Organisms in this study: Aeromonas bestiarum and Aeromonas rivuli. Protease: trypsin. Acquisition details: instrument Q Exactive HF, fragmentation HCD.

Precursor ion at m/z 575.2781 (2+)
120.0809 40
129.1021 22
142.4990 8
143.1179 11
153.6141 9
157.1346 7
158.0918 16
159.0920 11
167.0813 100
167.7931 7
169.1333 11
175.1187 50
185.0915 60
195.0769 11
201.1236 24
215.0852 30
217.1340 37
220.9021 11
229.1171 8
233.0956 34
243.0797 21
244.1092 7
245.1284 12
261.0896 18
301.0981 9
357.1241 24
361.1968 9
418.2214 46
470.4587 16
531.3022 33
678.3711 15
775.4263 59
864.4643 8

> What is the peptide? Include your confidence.
EMNPFLGWR, probability 99%

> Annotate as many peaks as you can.
* 775.4263 = y6
* 175.1187 = y1
* 418.2214 = y3
* 120.0809 = Imm-F
* 217.1340 = internal PF-CO
* 233.0956 = a2
* 531.3022 = y4
* 357.1241 = b3-H2O
* 243.0797 = b2-H2O
* 261.0896 = b2
* 158.0918 = y1-NH3
* 678.3711 = y5
* 245.1284 = internal PF
* 159.0920 = Imm-W
* 361.1968 = y2
* 244.1092 = internal GW

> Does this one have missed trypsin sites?
No missed cleavages.

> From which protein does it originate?
Phosphoenolpyruvate-protein phosphotransferase (ptsI, A0AA42R8J4, Aeromonas caviae), residues 350 to 358 (shared; other genes: 4).